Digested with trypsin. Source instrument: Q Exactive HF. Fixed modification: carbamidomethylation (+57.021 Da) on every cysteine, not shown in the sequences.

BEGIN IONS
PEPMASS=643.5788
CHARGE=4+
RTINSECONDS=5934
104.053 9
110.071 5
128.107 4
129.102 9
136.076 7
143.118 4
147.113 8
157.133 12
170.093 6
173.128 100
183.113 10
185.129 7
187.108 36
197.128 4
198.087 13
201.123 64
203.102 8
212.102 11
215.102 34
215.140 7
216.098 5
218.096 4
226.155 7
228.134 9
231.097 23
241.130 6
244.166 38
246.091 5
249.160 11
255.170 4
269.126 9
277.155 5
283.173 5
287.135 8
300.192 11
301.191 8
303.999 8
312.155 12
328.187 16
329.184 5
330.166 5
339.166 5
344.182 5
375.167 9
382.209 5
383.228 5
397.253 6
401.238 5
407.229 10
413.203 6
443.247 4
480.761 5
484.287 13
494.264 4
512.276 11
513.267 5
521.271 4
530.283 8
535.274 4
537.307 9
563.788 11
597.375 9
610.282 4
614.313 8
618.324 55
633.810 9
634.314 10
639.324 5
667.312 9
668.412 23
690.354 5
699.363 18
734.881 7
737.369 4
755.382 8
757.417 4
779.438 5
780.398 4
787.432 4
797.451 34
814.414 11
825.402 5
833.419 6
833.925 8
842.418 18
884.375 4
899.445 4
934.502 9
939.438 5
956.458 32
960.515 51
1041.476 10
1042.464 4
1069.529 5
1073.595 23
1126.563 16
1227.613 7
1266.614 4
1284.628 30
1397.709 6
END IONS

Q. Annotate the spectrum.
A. y1 +K = 147.113, y2 +P = 244.166, y3 +Y = 407.229, y4 +N = 521.271, y5 +P = 618.324, y6 +H = 755.382, y7 +S = 842.418, y8 +N = 956.458, y9 +I = 1069.529, y9(2+) = 535.274, y10 +G = 1126.563, y10(2+) = 563.788, y11 +T = 1227.613, y11(2+) = 614.313, y12 +G = 1284.628, y13 +I = 1397.709, y13(2+) = 699.363, y14(2+) +A = 734.881, b2 +SL = 201.123, b3 +V = 300.192, b4 +T = 401.238, b5 +E = 530.283, b7 +IN = 757.417, y1-H2O = 129.102, y2-H2O = 226.155, y7-NH3(2+) = 413.203, y8-NH3 = 939.438, y12-H2O = 1266.614, y12-H2O(2+) = 633.810, y12-NH3(2+) = 634.314, y13-H2O(2+) = 690.354, y17-H2O(2+) = 833.419, b2-H2O = 183.113, b4-H2O = 383.228, b5-H2O = 512.276, a2 = 173.128, precursor-NH3(4+) = 639.324, int. AI-CO = 157.133, int. AI = 185.129, int. GGT-H2O = 198.087, int. TE-CO = 203.102, int. PN = 212.102, int. GGT = 216.098, int. NM-CO = 218.096, int. IN = 228.134, int. TE = 231.097, int. NM = 246.091, int. GGTA = 287.135, int. VTE-H2O = 312.155, int. IGTG = 329.184, int. VTE = 330.166, int. TEI = 344.182, int. PNY = 375.167, int. LVTE = 443.247, immonium M = 104.053, immonium H = 110.071, immonium Y = 136.076, y17-H2O(2+) isotope = 833.925

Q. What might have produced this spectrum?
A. SLVTEINMGGTAIGTGINSHPNYPK
Assignment confidence: 0.99
Probably co-isolated: DVLYEAISHIK/2 at m/z 644.35, with b2 = 215.102, b3 = 328.187, y3 = 397.253, y4 = 484.287, y5 = 597.375, y6 = 668.412, y7 = 797.451, y8 = 960.515, y9 = 1073.595